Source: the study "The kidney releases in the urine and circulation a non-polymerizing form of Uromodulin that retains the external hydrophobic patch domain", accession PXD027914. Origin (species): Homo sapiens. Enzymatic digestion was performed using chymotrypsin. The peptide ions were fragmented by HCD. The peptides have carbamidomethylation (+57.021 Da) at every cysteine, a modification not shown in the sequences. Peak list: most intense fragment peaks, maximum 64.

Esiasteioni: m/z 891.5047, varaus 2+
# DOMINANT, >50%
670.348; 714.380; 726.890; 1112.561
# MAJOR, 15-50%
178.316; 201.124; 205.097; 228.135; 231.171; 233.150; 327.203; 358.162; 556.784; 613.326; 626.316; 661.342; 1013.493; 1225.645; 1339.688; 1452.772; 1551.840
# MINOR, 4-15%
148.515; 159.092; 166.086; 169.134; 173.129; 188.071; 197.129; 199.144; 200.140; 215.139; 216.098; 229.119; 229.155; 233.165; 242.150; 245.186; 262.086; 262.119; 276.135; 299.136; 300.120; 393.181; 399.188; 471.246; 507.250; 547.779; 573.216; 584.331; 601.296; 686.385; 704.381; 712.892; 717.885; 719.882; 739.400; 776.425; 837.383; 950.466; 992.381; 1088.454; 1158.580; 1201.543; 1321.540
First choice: IDRESLPSDVINLVVL
Reliability: 99%
Modified residues: none; Monoisotopic mass: 1780.9935 Da; Backbone bonds with an ion: 9 of 15; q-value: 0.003; Protein match: Protocadherin Fat 4 (FAT4, Q6V0I7); Protein positions: 96-111; Protein's organism: Homo sapiens; Neutral mass: 1780.995 Da; Peptide ends: one end was not made by the enzyme
What each peak is: 199.144: internal-VV | 200.140: internal-IN-CO | 201.124: a2 | 228.135: internal-IN | 229.119: b2 | 231.171: y2 | 300.120: internal-PSD | 327.203: internal-VIN | 399.188: internal-PSDV | 507.250: b9(2+) | 547.779: b10-H2O(2+) | 556.784: b10(2+) | 601.296: b5 | 613.326: b11(2+) | 626.316: internal-PSDVIN | 661.342: b12-H2O(2+) | 670.348: b12(2+) | 686.385: a6 | 714.380: b6 | 717.885: b13-H2O(2+) | 726.890: b13(2+) | 776.425: b14(2+) | 1013.493: b9 | 1112.561: b10 | 1225.645: b11 | 1339.688: b12 | 1452.772: b13 | 1551.840: b14